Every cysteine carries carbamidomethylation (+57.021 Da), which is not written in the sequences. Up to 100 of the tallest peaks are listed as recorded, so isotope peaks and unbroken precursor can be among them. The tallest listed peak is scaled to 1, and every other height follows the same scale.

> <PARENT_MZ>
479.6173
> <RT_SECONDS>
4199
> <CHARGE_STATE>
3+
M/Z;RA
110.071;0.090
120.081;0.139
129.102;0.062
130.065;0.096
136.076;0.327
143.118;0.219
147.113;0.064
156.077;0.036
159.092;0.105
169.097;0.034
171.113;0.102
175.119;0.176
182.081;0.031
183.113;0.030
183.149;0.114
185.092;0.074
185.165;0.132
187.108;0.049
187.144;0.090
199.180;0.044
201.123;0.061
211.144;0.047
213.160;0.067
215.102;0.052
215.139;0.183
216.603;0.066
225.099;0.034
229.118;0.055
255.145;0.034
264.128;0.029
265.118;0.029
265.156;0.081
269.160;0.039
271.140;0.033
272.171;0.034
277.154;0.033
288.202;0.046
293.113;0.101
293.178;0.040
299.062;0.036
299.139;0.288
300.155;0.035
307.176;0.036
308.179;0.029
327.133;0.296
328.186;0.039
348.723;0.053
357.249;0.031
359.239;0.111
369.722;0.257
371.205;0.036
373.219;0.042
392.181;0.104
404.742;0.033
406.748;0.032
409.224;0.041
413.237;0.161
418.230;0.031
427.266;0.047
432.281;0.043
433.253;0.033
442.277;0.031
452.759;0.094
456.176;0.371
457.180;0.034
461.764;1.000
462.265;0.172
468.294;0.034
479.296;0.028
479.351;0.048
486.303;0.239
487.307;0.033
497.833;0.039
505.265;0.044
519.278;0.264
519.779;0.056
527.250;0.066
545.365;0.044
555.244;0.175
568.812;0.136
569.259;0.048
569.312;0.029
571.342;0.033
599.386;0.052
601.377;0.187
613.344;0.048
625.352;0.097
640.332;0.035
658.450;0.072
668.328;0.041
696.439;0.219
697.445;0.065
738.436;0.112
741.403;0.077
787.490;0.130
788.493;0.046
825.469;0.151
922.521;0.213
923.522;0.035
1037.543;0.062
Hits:
  LK[GG]AWQPILTPR | strong, 90%
Calculated monoisotopic mass: 1435.8300 Da | Matched intensity: 14% | Backbone bonds with an ion: 8 of 10 | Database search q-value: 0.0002
Labelled peaks:
y(1)	175.119
y(2)	272.171
y(3)	373.219
y(4)	486.303
y(5)	599.386
y(6)	696.439
y(6)++	348.723
b(3)	427.266
b(4)	613.344
b(4)++	307.176
b(5)	741.403
b(5)++	371.205
y(2)-NH3	255.145
y(4)-H2O	468.294
Imm-W	159.092
y(4) isotope	487.307
y(6) isotope	697.445
Probable second peptide in the scan: AVEIITALK, charge 2, m/z 479.30; its peaks: y(1) 147.113, b(2) 171.113, b(3) 300.155, b(4) 413.237, y(4) 432.281, y(5) 545.365, y(6) 658.450, y(7) 787.490

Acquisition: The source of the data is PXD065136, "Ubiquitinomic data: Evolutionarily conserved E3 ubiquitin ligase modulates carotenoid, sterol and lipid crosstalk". Sampled organism(s): Phaffia rhodozyma. Proteins were proteolysed with trypsin. Acquisition details: instrument Q Exactive HF-X, fragmentation HCD.